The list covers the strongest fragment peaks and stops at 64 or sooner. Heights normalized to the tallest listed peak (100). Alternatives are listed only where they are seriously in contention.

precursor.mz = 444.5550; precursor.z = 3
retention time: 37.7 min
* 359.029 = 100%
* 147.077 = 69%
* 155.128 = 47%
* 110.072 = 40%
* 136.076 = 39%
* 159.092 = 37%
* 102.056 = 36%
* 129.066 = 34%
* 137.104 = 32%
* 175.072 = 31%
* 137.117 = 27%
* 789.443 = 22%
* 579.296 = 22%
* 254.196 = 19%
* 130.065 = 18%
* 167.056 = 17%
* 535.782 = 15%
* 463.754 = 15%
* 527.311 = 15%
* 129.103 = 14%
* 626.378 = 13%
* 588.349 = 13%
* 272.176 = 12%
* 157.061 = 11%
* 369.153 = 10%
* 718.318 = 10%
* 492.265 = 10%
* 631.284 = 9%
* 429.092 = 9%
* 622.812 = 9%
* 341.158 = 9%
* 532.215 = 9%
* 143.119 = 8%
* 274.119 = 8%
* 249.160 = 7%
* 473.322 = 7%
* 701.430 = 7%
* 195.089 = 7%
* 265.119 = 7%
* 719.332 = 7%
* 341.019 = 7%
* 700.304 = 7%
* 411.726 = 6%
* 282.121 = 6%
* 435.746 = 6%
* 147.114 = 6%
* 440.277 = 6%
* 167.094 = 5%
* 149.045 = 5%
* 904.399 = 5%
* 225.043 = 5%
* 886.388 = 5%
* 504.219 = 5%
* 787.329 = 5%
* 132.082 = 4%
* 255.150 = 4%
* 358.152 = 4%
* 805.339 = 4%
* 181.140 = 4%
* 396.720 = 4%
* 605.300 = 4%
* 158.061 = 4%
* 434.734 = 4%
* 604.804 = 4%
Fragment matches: 110.072 immonium H | 136.076 immonium Y | 137.117 y(1)-H2O | 147.077 a(2) | 155.128 y(1) | 157.061 b(2)-H2O | 159.092 immonium W | 167.094 int. GH-CO | 175.072 b(2) | 195.089 int. GH | 254.196 y(2) | 255.150 y(4)-H2O²⁺ | 274.119 int. SW | 282.121 int. SGH | 358.152 int. GHY | 369.153 int. SSGH | 440.277 y(3) | 463.754 y(7)²⁺ | 492.265 y(8)²⁺ | 527.311 y(4) | 535.782 y(9)²⁺ | 579.296 y(10)²⁺ | 622.812 y(11)²⁺ | 626.378 y(5) | 789.443 y(6)
Leading candidate: SSSSGHYVSWVK[+8.0142]
Posterior probability: 99%
Mods: a heavy SILAC label on K12
Calculated monoisotopic mass: 1330.6397 Da
Explained intensity: 52%
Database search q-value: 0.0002
Neutral mass: 1330.643 Da

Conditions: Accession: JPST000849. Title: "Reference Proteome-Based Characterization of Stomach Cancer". Organism(s): Homo sapiens. Sample conditions: strain: SNU-16; material: cells; health: stomach cancer; fraction: fraction 6. The digest was prepared with trypsin. The instrument was Q Exactive, and the fragmentation method was HCD.